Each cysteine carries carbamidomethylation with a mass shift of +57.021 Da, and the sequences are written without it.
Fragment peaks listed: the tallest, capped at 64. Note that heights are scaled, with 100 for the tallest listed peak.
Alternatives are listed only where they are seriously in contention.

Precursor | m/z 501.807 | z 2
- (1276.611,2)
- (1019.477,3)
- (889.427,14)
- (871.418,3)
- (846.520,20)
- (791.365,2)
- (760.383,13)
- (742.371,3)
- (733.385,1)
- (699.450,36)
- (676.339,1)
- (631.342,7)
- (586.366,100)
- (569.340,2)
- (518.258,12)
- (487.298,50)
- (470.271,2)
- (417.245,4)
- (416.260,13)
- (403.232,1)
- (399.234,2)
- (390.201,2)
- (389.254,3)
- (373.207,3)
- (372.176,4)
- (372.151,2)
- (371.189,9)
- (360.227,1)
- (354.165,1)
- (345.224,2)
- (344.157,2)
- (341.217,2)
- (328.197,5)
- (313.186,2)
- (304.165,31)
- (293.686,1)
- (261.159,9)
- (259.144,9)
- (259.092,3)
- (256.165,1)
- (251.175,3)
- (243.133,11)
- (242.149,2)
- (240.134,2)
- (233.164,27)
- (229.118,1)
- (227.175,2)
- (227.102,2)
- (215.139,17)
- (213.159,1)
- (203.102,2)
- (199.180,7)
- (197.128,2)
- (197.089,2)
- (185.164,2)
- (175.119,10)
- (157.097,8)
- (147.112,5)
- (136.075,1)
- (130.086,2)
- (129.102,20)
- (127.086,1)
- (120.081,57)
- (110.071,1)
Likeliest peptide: GVFIVAAK[Acetyl]R, secure
Mods: acetylation on K8
Chemical formula: C47H79N13O11
Theoretical neutral mass: 1001.6022 Da
Matched intensity: 72%
Bond coverage: 7 of 8
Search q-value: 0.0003
Organism: Mus musculus
Peak identities: 120.081 is imm(F); 129.102 is a2; 157.097 is b2; 175.119 is y1; 185.164 is int(IV-CO); 213.159 is int(IV); 233.164 is int(FI-CO); 242.149 is int(AK[Acetyl]); 261.159 is int(FI); 293.686 is y5^2; 304.165 is b3; 313.186 is int(AAK[Acetyl]); 328.197 is y2-NH3; 345.224 is y2; 360.227 is int(VFI); 389.254 is a4; 399.234 is b4-H2O; 416.260 is y3; 417.245 is b4; 470.271 is y4-NH3; 487.298 is y4; 569.340 is b6-H2O; 586.366 is y5; 699.450 is y6; 846.520 is y7
Probable co-eluting peptide: LLGSIDIDHTQYK (3+, m/z 501.60): 147.112 is y1; 227.175 is b2; 676.339 is y5; 791.365 is y6; 1019.477 is y8; 1276.611 is y11

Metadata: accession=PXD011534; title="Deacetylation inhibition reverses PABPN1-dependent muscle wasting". The sample was sourced from Mus musculus. Experimental condition: genotype: PABPN1 knockdown (shRNA); extract: acetyl-lysine peptide enrichment. The peptides come from proteins digested with trypsin. The spectra were recorded on Q Exactive.